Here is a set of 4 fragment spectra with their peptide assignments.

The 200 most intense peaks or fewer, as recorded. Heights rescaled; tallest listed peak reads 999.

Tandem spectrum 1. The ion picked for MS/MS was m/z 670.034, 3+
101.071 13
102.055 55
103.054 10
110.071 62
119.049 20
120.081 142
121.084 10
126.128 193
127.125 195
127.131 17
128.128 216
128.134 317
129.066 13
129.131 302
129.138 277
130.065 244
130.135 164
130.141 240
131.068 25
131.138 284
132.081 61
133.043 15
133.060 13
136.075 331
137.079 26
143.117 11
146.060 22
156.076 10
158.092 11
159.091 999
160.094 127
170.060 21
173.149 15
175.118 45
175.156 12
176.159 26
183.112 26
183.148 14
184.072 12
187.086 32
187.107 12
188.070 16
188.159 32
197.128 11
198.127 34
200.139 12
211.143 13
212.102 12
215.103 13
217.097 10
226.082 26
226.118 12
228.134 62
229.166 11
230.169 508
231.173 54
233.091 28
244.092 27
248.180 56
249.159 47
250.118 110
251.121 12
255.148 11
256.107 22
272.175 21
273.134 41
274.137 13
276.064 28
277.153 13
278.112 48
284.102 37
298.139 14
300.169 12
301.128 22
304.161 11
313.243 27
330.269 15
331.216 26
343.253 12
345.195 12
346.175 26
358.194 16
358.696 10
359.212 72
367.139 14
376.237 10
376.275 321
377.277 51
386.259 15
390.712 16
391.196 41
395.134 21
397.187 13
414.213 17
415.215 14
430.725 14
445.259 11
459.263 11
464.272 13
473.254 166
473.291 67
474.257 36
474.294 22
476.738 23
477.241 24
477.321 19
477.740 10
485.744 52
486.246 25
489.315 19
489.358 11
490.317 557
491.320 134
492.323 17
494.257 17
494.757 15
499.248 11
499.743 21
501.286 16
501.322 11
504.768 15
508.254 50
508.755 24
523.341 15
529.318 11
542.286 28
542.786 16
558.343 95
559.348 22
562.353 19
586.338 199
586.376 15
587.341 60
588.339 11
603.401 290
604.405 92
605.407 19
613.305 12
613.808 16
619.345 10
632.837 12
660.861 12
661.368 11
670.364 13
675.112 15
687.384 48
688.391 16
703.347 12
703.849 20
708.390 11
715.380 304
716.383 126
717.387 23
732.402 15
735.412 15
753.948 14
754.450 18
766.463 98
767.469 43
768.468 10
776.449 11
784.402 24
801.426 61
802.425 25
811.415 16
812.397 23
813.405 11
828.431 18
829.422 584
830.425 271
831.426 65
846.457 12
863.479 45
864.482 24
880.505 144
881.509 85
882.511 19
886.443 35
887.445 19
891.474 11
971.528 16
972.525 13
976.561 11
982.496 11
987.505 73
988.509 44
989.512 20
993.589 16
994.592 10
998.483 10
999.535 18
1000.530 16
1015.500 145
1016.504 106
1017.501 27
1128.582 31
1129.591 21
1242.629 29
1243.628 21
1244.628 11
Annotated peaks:
376.275 → y1
490.317 → y2
603.401 → y3
766.463 → y4
880.505 → y5
993.589 → y6
359.212 → b1
473.254 → b2
586.338 → b3
715.380 → b4
829.422 → b5
1015.500 → b6
1128.582 → b7
1242.629 → b8
473.291 → y2-NH3
586.376 → y3-NH3
863.479 → y5-NH3
976.561 → y6-NH3
811.415 → b5-H2O
812.397 → b5-NH3
998.483 → b6-NH3
331.216 → a1
445.259 → a2
558.343 → a3
687.384 → a4
801.426 → a5
987.505 → a6
200.139 → int(NL-CO)
226.082 → int(EN-H2O)
228.134 → int(NL)
244.092 → int(EN)
249.159 → int(YL-CO)
250.118 → int(NY-CO)
272.175 → int(WL-CO)
273.134 → int(NW-CO)
277.153 → int(YL)
278.112 → int(NY)
300.169 → int(WL)
301.128 → int(NW)
391.196 → int(LNY)
414.213 → int(NWL)
102.055 → E immonium
136.075 → Y immonium
159.091 → W immonium
230.169 → whole tag
126.128 → tag reporter
127.125 → tag reporter
127.131 → tag reporter
128.128 → tag reporter
128.134 → tag reporter
129.131 → tag reporter
129.138 → tag reporter
130.135 → tag reporter
130.141 → tag reporter
131.138 → tag reporter
137.079 → Y immonium M+1
160.094 → W immonium M+1
231.173 → whole tag M+1
251.121 → int(NY-CO) M+1
274.137 → int(NW-CO) M+1
377.277 → y1 M+1
474.257 → b2 M+1
474.294 → y2-NH3 M+1
491.320 → y2 M+1
492.323 → y2 M+2
559.348 → a3 M+1
587.341 → b3 M+1
588.339 → b3 M+2
604.405 → y3 M+1
605.407 → y3 M+2
688.391 → a4 M+1
716.383 → b4 M+1
717.387 → b4 M+2
767.469 → y4 M+1
768.468 → y4 M+2
802.425 → a5 M+1
813.405 → b5-NH3 M+1
830.425 → b5 M+1
831.426 → b5 M+2
864.482 → y5-NH3 M+1
881.509 → y5 M+1
882.511 → y5 M+2
988.509 → a6 M+1
989.512 → a6 M+2
994.592 → y6 M+1
1016.504 → b6 M+1
1017.501 → b6 M+2
1129.591 → b7 M+1
1243.628 → b8 M+1
1244.628 → b8 M+2
Putative IDs:
1. [+229.1629]-ENLENWLNYLNK[+229.1629]: 99%

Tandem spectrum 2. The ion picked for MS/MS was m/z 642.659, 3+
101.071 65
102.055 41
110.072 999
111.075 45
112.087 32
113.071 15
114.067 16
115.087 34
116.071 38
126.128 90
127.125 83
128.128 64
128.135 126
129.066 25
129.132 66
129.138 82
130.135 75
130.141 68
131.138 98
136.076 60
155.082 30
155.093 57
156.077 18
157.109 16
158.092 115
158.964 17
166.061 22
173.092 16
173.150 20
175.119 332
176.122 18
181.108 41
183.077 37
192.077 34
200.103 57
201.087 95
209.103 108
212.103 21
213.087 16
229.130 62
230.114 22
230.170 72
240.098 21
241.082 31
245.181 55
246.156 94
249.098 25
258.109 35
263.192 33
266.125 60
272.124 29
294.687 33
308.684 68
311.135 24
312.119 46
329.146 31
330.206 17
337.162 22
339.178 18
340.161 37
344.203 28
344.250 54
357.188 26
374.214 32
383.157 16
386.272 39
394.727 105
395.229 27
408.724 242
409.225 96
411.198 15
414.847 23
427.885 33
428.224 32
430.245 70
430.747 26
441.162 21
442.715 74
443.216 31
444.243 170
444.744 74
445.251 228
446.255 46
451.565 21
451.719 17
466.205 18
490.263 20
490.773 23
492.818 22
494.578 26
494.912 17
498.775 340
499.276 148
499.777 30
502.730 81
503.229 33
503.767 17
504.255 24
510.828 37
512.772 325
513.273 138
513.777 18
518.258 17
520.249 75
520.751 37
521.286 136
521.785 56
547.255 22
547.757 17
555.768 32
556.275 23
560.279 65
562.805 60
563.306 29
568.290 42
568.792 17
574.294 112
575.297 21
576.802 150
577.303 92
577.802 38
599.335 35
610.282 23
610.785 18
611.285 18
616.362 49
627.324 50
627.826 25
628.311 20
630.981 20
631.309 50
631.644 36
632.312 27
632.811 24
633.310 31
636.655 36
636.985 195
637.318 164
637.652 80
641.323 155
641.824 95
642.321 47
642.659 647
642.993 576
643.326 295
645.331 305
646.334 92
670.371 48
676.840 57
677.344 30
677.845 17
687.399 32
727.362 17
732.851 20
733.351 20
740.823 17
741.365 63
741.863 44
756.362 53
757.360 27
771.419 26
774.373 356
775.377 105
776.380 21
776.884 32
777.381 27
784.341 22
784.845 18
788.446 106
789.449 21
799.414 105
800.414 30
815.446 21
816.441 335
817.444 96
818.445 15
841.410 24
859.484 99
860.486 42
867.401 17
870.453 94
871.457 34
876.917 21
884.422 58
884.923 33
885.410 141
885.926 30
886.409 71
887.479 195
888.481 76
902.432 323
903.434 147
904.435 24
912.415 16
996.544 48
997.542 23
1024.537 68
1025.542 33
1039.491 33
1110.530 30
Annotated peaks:
175.119 → y1
246.156 → y2
374.214 → y3
445.251 → y4
574.294 → y5
645.331 → y6
774.373 → y7
902.432 → y8
451.719 → y8++
1039.491 → y9
520.249 → y9++
1110.530 → y10
555.768 → y10++
386.272 → b1
616.362 → b3
308.684 → b3++
687.399 → b4
344.203 → b4++
816.441 → b5
408.724 → b5++
887.479 → b6
444.243 → b6++
1024.537 → b7
512.772 → b7++
576.802 → b8++
676.840 → b10++
741.365 → b11++
776.884 → b12++
157.109 → y1-H2O
158.092 → y1-NH3
229.130 → y2-NH3
357.188 → y3-NH3
627.324 → y6-H2O
628.311 → y6-NH3
756.362 → y7-H2O
884.422 → y8-H2O
885.410 → y8-NH3
442.715 → y8-H2O++
547.255 → y10-NH3++
599.335 → b3-NH3
670.371 → b4-NH3
799.414 → b5-NH3
870.453 → b6-NH3
503.767 → b7-H2O++
504.255 → b7-NH3++
568.290 → b8-NH3++
732.851 → b11-NH3++
788.446 → a5
859.484 → a6
996.544 → a7
636.655 → p-H2O+++
636.985 → p-NH3+++
642.659 → p+++
173.092 → int(EA-CO)
181.108 → int(AH-CO)
183.077 → int(EA-H2O)
200.103 → int(AQ)
201.087 → int(EA)
209.103 → int(AH)
230.114 → int(QE-CO)
240.098 → int(QE-H2O)
258.109 → int(QE)
266.125 → int(HQ)
272.124 → int(AEA)
311.135 → int(QEA-H2O)
329.146 → int(QEA)
337.162 → int(AHQ)
466.205 → int(EAHQ)
101.071 → Q immonium
102.055 → E immonium
110.072 → H immonium
112.087 → R-NH3 immonium
230.170 → whole tag
126.128 → tag reporter
127.125 → tag reporter
128.128 → tag reporter
128.135 → tag reporter
129.132 → tag reporter
129.138 → tag reporter
130.135 → tag reporter
130.141 → tag reporter
131.138 → tag reporter
111.075 → H immonium M+1
176.122 → y1 M+1
409.225 → b5++ M+1
443.216 → y8-H2O++ M+1
444.744 → b6++ M+1
446.255 → y4 M+1
513.273 → b7++ M+1
513.777 → b7++ M+2
520.751 → y9++ M+1
547.757 → y10-NH3++ M+1
568.792 → b8-NH3++ M+1
575.297 → y5 M+1
577.303 → b8++ M+1
577.802 → b8++ M+2
637.318 → p-NH3+++ M+1
637.652 → p-NH3+++ M+2
642.993 → p+++ M+1
643.326 → p+++ M+2
646.334 → y6 M+1
677.344 → b10++ M+1
677.845 → b10++ M+2
733.351 → b11-NH3++ M+1
741.863 → b11++ M+1
757.360 → y7-H2O M+1
775.377 → y7 M+1
776.380 → y7 M+2
777.381 → b12++ M+1
789.449 → a5 M+1
800.414 → b5-NH3 M+1
817.444 → b5 M+1
818.445 → b5 M+2
860.486 → a6 M+1
871.457 → b6-NH3 M+1
886.409 → y8-NH3 M+1
888.481 → b6 M+1
903.434 → y8 M+1
904.435 → y8 M+2
997.542 → a7 M+1
1025.542 → b7 M+1
Putative IDs:
1. [+229.1629]-RTEAEAHQEAEAQAR: 99%

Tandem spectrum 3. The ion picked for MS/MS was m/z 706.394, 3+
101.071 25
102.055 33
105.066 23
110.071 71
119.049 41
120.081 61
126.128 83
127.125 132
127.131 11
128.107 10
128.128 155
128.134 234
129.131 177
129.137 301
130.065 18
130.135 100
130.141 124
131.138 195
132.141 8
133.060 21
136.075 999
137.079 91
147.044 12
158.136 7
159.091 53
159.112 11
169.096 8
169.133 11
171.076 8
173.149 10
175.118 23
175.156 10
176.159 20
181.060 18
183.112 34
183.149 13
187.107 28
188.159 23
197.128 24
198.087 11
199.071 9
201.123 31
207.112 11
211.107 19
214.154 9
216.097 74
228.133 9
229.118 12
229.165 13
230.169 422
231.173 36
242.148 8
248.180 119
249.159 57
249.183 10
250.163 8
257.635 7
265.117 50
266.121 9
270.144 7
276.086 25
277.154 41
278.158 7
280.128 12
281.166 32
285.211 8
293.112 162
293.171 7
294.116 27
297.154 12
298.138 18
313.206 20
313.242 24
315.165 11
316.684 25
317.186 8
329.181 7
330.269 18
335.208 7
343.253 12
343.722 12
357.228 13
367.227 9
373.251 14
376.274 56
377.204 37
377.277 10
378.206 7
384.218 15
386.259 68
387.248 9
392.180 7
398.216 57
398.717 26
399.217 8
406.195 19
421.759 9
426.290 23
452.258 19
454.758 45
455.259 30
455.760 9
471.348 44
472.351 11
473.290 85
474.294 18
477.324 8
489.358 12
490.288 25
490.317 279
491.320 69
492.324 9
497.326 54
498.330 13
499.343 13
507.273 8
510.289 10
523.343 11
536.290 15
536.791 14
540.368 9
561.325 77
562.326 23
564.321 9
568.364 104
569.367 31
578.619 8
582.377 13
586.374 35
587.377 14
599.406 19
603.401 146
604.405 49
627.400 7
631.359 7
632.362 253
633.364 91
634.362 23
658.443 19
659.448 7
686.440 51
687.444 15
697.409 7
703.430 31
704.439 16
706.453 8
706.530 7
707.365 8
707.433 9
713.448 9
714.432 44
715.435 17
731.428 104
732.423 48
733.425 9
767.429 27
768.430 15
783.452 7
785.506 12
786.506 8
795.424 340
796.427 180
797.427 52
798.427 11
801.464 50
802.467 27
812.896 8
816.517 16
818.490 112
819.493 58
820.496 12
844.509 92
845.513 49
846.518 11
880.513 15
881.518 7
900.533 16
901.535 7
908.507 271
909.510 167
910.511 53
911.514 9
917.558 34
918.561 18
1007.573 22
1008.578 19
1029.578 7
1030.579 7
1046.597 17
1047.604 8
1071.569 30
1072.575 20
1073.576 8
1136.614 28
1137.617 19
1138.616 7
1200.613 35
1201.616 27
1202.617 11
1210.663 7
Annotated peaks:
133.060 → y1
490.317 → y2
603.401 → y3
818.490 → y5
917.558 → y6
1046.597 → y7
377.204 → b1
490.288 → b2
561.325 → b3
632.362 → b4
795.424 → b5
908.507 → b6
1071.569 → b7
1200.613 → b8
473.290 → y2-NH3
586.374 → y3-NH3
713.448 → y4-H2O
714.432 → y4-NH3
801.464 → y5-NH3
900.533 → y6-NH3
1029.578 → y7-NH3
426.290 → b2-CH4SO
497.326 → b3-CH4SO
568.364 → b4-CH4SO
731.428 → b5-CH4SO
844.509 → b6-CH4SO
1007.573 → b7-CH4SO
1136.614 → b8-CH4SO
767.429 → a5
880.513 → a6
159.112 → int(VS-CO)
169.096 → int(VS-H2O)
187.107 → int(VS)
198.087 → int(SQ-H2O)
201.123 → int(EV-CO)
211.107 → int(EV-H2O)
214.154 → int(QL-CO)
216.097 → int(SQ)
229.118 → int(EV)
242.148 → int(QL)
249.159 → int(YL-CO)
265.117 → int(YE-CO)
277.154 → int(YL)
293.112 → int(YE)
297.154 → int(VSQ-H2O)
315.165 → int(VSQ)
329.181 → int(SQL)
392.180 → int(YEV)
406.195 → int(LYE)
471.348 → int(LK[+229.1629])
599.406 → int(QLK[+229.1629])
686.440 → int(SQLK[+229.1629])
101.071 → Q immonium
102.055 → E immonium
136.075 → Y immonium
230.169 → whole tag
126.128 → tag reporter
127.125 → tag reporter
127.131 → tag reporter
128.128 → tag reporter
128.134 → tag reporter
129.131 → tag reporter
129.137 → tag reporter
130.135 → tag reporter
130.141 → tag reporter
131.138 → tag reporter
132.141 → tag reporter M+1
137.079 → Y immonium M+1
231.173 → whole tag M+1
250.163 → int(YL-CO) M+1
266.121 → int(YE-CO) M+1
278.158 → int(YL) M+1
294.116 → int(YE) M+1
378.206 → b1 M+1
472.351 → int(LK[+229.1629]) M+1
474.294 → y2-NH3 M+1
491.320 → y2 M+1
492.324 → y2 M+2
498.330 → b3-CH4SO M+1
562.326 → b3 M+1
569.367 → b4-CH4SO M+1
587.377 → y3-NH3 M+1
604.405 → y3 M+1
633.364 → b4 M+1
634.362 → b4 M+2
687.444 → int(SQLK[+229.1629]) M+1
715.435 → y4-NH3 M+1
768.430 → a5 M+1
796.427 → b5 M+1
797.427 → b5 M+2
798.427 → b5 M+3
802.467 → y5-NH3 M+1
819.493 → y5 M+1
820.496 → y5 M+2
845.513 → b6-CH4SO M+1
846.518 → b6-CH4SO M+2
881.518 → a6 M+1
901.535 → y6-NH3 M+1
909.510 → b6 M+1
910.511 → b6 M+2
911.514 → b6 M+3
918.561 → y6 M+1
1008.578 → b7-CH4SO M+1
1030.579 → y7-NH3 M+1
1047.604 → y7 M+1
1072.575 → b7 M+1
1073.576 → b7 M+2
1137.617 → b8-CH4SO M+1
1138.616 → b8-CH4SO M+2
1201.616 → b8 M+1
1202.617 → b8 M+2
Putative IDs:
1. [+229.1629]-M[+15.9949]LAAYLYEVSQLK[+229.1629]N: 99%

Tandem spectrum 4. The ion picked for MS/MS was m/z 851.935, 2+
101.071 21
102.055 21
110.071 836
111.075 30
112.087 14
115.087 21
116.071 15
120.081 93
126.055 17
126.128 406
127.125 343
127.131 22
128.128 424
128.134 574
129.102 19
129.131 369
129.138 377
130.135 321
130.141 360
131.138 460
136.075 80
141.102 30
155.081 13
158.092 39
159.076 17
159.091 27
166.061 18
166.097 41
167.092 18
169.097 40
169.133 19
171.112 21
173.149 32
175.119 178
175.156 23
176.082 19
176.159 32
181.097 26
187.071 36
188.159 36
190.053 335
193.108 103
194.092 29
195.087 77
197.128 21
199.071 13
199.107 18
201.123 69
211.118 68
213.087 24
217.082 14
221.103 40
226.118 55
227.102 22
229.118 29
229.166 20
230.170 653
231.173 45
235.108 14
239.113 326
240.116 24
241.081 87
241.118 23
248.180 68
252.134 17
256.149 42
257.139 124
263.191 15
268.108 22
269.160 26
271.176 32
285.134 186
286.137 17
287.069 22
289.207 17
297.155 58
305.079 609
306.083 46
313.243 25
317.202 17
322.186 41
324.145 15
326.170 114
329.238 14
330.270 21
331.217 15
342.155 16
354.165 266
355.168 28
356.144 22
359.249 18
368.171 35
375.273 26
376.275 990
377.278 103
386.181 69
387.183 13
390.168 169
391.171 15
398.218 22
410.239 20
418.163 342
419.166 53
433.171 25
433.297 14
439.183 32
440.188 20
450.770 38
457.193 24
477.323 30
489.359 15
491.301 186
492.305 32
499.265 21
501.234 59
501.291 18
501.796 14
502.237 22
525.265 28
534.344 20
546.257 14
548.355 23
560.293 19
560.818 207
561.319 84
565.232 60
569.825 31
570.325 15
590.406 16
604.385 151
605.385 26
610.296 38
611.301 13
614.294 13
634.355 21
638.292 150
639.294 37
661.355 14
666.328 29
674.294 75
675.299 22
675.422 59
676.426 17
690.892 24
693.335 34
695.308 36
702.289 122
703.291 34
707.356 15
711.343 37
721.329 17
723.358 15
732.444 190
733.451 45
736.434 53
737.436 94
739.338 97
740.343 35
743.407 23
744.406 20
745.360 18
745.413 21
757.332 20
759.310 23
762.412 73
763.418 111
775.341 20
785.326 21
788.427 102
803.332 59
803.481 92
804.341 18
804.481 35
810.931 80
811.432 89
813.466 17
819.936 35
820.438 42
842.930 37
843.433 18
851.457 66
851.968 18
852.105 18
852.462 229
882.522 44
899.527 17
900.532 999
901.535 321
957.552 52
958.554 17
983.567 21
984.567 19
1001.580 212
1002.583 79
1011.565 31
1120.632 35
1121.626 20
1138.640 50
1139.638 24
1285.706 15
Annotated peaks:
376.275 → y1
491.301 → y2
604.385 → y3
675.422 → y4
732.444 → y5
803.481 → y6
900.532 → y7
450.770 → y7++
1001.580 → y8
501.291 → y8++
1138.640 → y9
569.825 → y9++
1285.706 → y10
190.053 → b1
305.079 → b2
418.163 → b3
565.232 → b4
702.289 → b5
803.332 → b6
359.249 → y1-NH3
882.522 → y7-H2O
983.567 → y8-H2O
1120.632 → y9-H2O
560.818 → y9-H2O++
634.355 → y10-H2O++
690.892 → y11-H2O++
241.081 → b2-CH4SO
287.069 → b2-H2O
354.165 → b3-CH4SO
501.234 → b4-CH4SO
638.292 → b5-CH4SO
739.338 → b6-CH4SO
785.326 → b6-H2O
390.168 → a3
674.294 → a5
775.341 → a6
819.936 → p-CH4SO++
842.930 → p-H2O++
141.102 → int(PA-CO)
169.097 → int(PA)
171.112 → int(TP-CO)
181.097 → int(TP-H2O)
199.107 → int(TP)
201.123 → int(DL-CO)
211.118 → int(HT-CO)
221.103 → int(HT-H2O)
226.118 → int(PAG)
229.118 → int(DL)
239.113 → int(HT)
257.139 → int(FH-CO)
285.134 → int(FH)
297.155 → int(PAGA)
368.171 → int(FHT-H2O)
386.181 → int(FHT)
398.218 → int(LFH)
410.239 → int(PAGAL)
499.265 → int(LFHT)
525.265 → int(PAGALD)
110.071 → H immonium
120.081 → F immonium
230.170 → whole tag
126.128 → tag reporter
127.125 → tag reporter
127.131 → tag reporter
128.128 → tag reporter
128.134 → tag reporter
129.131 → tag reporter
129.138 → tag reporter
130.135 → tag reporter
130.141 → tag reporter
131.138 → tag reporter
111.075 → H immonium M+1
231.173 → whole tag M+1
240.116 → int(HT) M+1
286.137 → int(FH) M+1
306.083 → b2 M+1
355.168 → b3-CH4SO M+1
377.278 → y1 M+1
387.183 → int(FHT) M+1
391.171 → a3 M+1
419.166 → b3 M+1
492.305 → y2 M+1
501.796 → y8++ M+1
502.237 → b4-CH4SO M+1
561.319 → y9-H2O++ M+1
570.325 → y9++ M+1
605.385 → y3 M+1
639.294 → b5-CH4SO M+1
675.299 → a5 M+1
676.426 → y4 M+1
703.291 → b5 M+1
733.451 → y5 M+1
740.343 → b6-CH4SO M+1
804.341 → b6 M+1
804.481 → y6 M+1
820.438 → p-CH4SO++ M+1
843.433 → p-H2O++ M+1
901.535 → y7 M+1
984.567 → y8-H2O M+1
1002.583 → y8 M+1
1121.626 → y9-H2O M+1
1139.638 → y9 M+1
Putative IDs:
1. [+42.0106]-M[+15.9949]DLFHTPAGALDK[+229.1629]: 99%

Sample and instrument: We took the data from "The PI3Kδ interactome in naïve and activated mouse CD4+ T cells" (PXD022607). Material from Mus musculus was analysed. The sample: material: CD4+ T cell blasts; extract: streptavidin affinity purification; mixed: p110δ-AviTag vs control pull-down, unstimulated vs TCR-stimulated. The proteins were cleaved with trypsin. MS2 spectra: HCD, acquired on Q Exactive Plus.